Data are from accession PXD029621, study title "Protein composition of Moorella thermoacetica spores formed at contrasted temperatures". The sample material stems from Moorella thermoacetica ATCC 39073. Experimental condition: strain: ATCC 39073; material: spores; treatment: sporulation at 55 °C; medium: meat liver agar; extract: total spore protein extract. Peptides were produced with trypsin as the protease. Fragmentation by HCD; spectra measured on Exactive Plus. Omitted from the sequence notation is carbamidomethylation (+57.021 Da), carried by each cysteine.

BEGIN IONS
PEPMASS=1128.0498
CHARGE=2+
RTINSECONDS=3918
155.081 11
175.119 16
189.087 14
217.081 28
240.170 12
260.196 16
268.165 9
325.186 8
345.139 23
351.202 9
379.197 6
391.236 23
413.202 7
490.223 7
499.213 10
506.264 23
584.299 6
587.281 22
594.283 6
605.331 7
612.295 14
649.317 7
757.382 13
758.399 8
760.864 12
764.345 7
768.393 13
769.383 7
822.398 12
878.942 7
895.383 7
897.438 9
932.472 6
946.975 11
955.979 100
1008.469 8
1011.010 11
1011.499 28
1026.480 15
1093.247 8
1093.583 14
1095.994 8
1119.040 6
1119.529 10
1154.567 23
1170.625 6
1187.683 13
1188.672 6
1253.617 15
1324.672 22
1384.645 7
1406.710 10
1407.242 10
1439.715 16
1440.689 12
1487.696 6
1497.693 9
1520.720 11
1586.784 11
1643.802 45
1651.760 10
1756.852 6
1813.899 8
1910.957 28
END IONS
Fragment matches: {"internal-PG": 155.081, "a(2)": 189.087, "b(2)": 217.081, "y(2)": 260.196, "internal-PGI": 268.165, "internal-PGIG": 325.186, "b(3)": 345.139, "y(3)": 391.236, "b(5)": 499.213, "y(4)": 506.264, "a(6)": 584.299, "internal-PGIGFD": 587.281, "b(6)-H2O": 594.283, "y(5)": 605.331, "b(6)": 612.295, "y(6)": 768.393, "y(14)^2": 822.398, "y(15)^2": 878.942, "y(7)": 897.438, "y(17)-H2O^2": 946.975, "y(17)^2": 955.979, "y(8)-H2O": 1008.469, "y(18)-H2O^2": 1011.010, "y(18)-NH3^2": 1011.499, "y(8)": 1026.480, "parent-H2O^2": 1119.040, "parent-NH3^2": 1119.529, "y(9)": 1154.567, "y(11)": 1324.672, "y(12)": 1439.715, "b(14)": 1487.696, "y(13)": 1586.784, "y(14)": 1643.802, "y(16)": 1813.899, "y(17)": 1910.957}
Top candidate: SEQPGIGFDAVKEEYVDMIK
How sure: 99%
Chemical formula: C100H155N23O34S
Monoisotopic mass: 2254.0828 Da
Precursor error: +1.0 ppm
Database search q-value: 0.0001
Neutral mass: 2254.085 Da
Order not fixed by the main ion series: S1-E2, A10-V11, I19-K20